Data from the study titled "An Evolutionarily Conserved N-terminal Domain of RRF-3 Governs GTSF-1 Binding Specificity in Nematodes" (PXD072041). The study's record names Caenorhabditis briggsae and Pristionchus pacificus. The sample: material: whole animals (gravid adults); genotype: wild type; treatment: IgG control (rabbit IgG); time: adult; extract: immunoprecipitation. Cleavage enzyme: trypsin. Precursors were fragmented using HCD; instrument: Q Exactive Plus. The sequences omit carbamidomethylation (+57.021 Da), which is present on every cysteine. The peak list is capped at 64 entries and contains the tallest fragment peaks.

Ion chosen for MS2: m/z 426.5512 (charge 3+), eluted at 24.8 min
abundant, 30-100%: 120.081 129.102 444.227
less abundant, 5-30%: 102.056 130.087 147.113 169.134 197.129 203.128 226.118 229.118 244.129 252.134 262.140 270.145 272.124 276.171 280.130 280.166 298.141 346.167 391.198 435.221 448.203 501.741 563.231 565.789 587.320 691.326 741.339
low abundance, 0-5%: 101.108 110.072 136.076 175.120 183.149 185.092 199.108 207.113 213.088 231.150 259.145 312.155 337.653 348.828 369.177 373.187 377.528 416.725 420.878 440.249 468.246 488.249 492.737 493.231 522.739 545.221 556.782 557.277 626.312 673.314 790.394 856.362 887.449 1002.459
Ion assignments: 147.11: y1 +K, 262.14: y2 +D, 448.20: y4 +GE, 563.23: y5 +D, 691.33: y6 +K, 346.17: y6 2+, 790.39: y7 +V, 501.74: y9 2+ +DP, 565.79: y10 2+ +K, 377.53: y10 3+, 276.17: b2 +FK, 391.20: b3 +D, 488.25: b4 +P, 587.32: b5 +V, 129.10: y1-H2O, 130.09: y1-NH3, 244.13: y2-H2O, 545.22: y5-H2O, 673.31: y6-H2O, 337.65: y6-NH3 2+, 492.74: y9-H2O 2+, 493.23: y9-NH3 2+, 556.78: y10-H2O 2+, 557.28: y10-NH3 2+, 259.15: b2-NH3, 373.19: b3-H2O, 420.88: prec-NH3 3+, 169.13: int PV-CO, 185.09: int DP-CO, 197.13: int PV, 213.09: int DP, 312.16: int DPV, 440.25: int KDPV, 626.31: int PVKDGE, 101.11: imm(K), 102.06: imm(E), 120.08: imm(F)
Best hit: FKDPVKDGEDK
Certainty: 99%
Modifications: none
Elemental formula: C56H88N14O20
Mass error: +1.4 ppm
Bond coverage: 9 of 10
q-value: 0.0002
Protein: H(+)-transporting two-sector ATPase (WBGene00113083, A0A2A6B2L3)